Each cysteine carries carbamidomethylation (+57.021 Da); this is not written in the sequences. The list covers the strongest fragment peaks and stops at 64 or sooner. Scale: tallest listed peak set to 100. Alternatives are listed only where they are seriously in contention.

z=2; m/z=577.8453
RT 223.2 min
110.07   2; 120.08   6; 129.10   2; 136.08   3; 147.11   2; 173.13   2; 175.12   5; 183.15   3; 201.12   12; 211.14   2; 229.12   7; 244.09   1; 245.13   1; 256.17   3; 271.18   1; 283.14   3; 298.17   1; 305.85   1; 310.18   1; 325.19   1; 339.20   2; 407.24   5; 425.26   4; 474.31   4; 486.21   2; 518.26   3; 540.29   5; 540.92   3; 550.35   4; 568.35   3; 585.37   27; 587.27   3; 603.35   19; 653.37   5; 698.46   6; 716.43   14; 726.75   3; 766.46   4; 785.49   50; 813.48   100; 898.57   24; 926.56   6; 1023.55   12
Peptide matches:
- DLLPIESLVR | near certain
PTMs: none | Theoretical neutral mass: 1153.6707 Da | Intensity explained: 46% | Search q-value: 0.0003 | Protein: Uncharacterized protein (BN1205_063950, B9Q6Z3) | Species: Toxoplasma gondii | Stretches of unproven order: D1-L2, S7-V9
Peak labels: 813.48 [y7]; 603.35 [y5]; 716.43 [y6]; 201.12 [a2]; 229.12 [b2]; 407.24 [y7++]; 175.12 [y1]; 474.31 [y4]; 183.15 [internal-LP-CO]; 211.14 [internal-LP]

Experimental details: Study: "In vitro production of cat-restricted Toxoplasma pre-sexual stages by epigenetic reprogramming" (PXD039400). Organisms in this study: Homo sapiens and Toxoplasma gondii RH. Recorded for this sample: strain: RH AP2XII-1 mAID / AP2XI-2 mAID; material: infected human foreskin fibroblast cells; genotype: AP2XII-1 and AP2XI-2 conditional double knockdown (auxin-inducible degron); treatment: indole-3-acetic acid (AP2 depletion); time: 48 h; medium: DMEM with 10% fetal bovine serum. enzyme=trypsin. Instrument used: Q Exactive HF.